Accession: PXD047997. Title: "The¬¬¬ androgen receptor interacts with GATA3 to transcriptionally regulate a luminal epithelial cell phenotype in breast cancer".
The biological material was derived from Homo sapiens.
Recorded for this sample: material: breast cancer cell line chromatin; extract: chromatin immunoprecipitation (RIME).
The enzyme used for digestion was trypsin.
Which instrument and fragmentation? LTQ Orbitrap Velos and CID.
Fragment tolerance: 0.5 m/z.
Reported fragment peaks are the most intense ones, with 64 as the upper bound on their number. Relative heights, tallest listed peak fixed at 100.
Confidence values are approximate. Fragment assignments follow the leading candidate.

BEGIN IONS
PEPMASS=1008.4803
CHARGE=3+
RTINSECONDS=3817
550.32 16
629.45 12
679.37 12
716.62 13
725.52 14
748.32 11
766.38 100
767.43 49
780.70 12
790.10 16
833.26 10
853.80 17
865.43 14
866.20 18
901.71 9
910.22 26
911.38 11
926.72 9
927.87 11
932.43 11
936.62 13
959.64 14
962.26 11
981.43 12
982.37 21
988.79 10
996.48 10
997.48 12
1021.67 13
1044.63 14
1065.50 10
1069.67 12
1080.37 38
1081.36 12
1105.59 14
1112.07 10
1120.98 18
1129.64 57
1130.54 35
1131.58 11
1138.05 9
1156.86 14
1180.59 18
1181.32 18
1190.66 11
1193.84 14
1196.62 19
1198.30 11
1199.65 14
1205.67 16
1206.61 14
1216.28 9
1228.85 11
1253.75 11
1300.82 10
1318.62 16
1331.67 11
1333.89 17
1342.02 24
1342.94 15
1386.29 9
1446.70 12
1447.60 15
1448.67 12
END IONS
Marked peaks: 550.32 = y6, 679.37 = y7, 766.38 = y8, 865.43 = y9, 936.62 = y10, 1065.50 = y11, 725.52 = y14++, 853.80 = y16++, 910.22 = y17++, 1198.30 = y22++, 1342.02 = y25++, 629.45 = b6, 1205.67 = b11, 1318.62 = b12, 1446.70 = b13, 1044.63 = b18++, 1080.37 = b19++, 1129.64 = b20++, 748.32 = y8-H2O, 1300.82 = b24-H2O++ or b12-H2O, 767.43 = y8 13C, 1206.61 = b11 13C
Suggested sequence: DILSEASTM[Oxidation]QLLQQQQQEAVSEGSSSGR [high, 99%]
Modified residues: oxidation on M9; Formula: C121H203N37O51S; Theoretical neutral mass: 3022.4149 Da; Source protein: Androgen receptor (AR, P10275); Order taken from the database: D1-L3, S4-A6, S7-L11, G23-R28